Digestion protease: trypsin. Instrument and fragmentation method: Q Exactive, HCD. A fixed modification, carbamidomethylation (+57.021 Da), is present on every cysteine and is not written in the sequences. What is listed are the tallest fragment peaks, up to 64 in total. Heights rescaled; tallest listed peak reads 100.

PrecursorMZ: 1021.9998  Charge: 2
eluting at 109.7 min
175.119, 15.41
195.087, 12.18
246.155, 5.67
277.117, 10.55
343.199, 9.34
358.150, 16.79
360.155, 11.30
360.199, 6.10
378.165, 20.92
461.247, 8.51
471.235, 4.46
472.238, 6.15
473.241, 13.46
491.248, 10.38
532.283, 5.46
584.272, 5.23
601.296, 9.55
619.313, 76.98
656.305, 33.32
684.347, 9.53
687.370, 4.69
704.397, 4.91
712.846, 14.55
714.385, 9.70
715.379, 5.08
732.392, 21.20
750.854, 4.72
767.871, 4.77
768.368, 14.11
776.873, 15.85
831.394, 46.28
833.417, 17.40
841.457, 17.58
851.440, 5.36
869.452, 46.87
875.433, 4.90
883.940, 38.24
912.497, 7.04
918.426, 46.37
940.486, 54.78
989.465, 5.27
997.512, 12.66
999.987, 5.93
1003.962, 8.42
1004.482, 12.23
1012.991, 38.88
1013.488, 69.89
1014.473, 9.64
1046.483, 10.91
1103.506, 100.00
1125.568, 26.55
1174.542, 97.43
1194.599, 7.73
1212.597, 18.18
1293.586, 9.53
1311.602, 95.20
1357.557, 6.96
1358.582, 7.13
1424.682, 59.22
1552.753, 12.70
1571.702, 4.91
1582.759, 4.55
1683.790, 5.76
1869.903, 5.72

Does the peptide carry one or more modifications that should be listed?
No modifications to list.

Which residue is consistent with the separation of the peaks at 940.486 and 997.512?
Observed difference: 57.026. Matching residue: glycine (G). Residue mass: 57.021.

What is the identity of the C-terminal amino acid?
Arginine (R)

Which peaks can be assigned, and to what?
175.12 [y1] | 246.16 [y2] | 277.12 [b2] | 343.20 [int. TLQ] | 360.16 [b3-H2O] | 360.20 [y3] | 378.17 [b3] | 461.25 [y4] | 472.24 [int. ETLQ] | 473.24 [b4-H2O] | 491.25 [b4] | 532.28 [y5] | 601.30 [b5-H2O] | 619.31 [b5] | 656.31 [y13(2+)] | 704.40 [a6] | 712.85 [b13(2+)] | 714.39 [b6-H2O] | 732.39 [b6] | 767.87 [y15-H2O(2+)] | 768.37 [y15-NH3(2+)] | 776.87 [y15(2+)] | 831.39 [y8] | 833.42 [y16(2+)] | 841.46 [a7] | 851.44 [b7-H2O] | 869.45 [b7] | 875.43 [y17-NH3(2+)] | 883.94 [y17(2+)] | 912.50 [a8] | 918.43 [y9] | 940.49 [b8] | 997.51 [b9] | 1012.99 [precursor-H2O(2+)] | 1013.49 [precursor-NH3(2+)] | 1046.48 [y10] | 1103.51 [y11] | 1125.57 [b10] | 1174.54 [y12] | 1194.60 [b11-H2O] | 1212.60 [b11] | 1293.59 [y13-H2O] | 1311.60 [y13] | 1424.68 [b13] | 1552.75 [y15] | 1582.76 [b15] | 1683.79 [b16]

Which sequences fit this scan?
{"FETLQLHAGQSPDSATNAR": "very strong"}